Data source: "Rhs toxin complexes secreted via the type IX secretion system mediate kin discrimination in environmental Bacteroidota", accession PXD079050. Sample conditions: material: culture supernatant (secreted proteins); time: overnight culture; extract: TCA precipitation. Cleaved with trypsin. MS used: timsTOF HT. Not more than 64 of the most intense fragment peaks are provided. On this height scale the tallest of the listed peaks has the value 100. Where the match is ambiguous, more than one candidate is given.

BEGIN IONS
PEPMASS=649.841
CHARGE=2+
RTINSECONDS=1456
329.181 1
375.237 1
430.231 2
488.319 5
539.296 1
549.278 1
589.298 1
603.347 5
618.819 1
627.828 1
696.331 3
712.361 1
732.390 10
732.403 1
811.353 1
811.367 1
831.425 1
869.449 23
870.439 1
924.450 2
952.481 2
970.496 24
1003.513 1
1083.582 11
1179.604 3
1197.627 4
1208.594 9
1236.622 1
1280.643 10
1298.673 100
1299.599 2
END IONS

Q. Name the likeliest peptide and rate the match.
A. TNITHEDIVTR
Confidence: 99%

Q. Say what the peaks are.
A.
| m/z | ion |
|---|---|
| 329.181 | b3 |
| 375.237 | y3 |
| 430.231 | b4 |
| 488.319 | y4 |
| 549.278 | b5-18 |
| 603.347 | y5 |
| 696.331 | b6 |
| 732.390 | y6 |
| 811.353 | b7 |
| 869.449 | y7 |
| 924.450 | b8 |
| 952.481 | y8-18 |
| 970.496 | y8 |
| 1083.582 | y9 |
| 1179.604 | y10-18 |
| 1197.627 | y10 |
| 1298.673 | parent |

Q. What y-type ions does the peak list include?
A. y3, y4, y5, y6, y7, y8, y9 and y10.

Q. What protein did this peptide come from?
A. NifU family protein (D1631_07335, A0A3M7TFJ0), residues 3 to 13.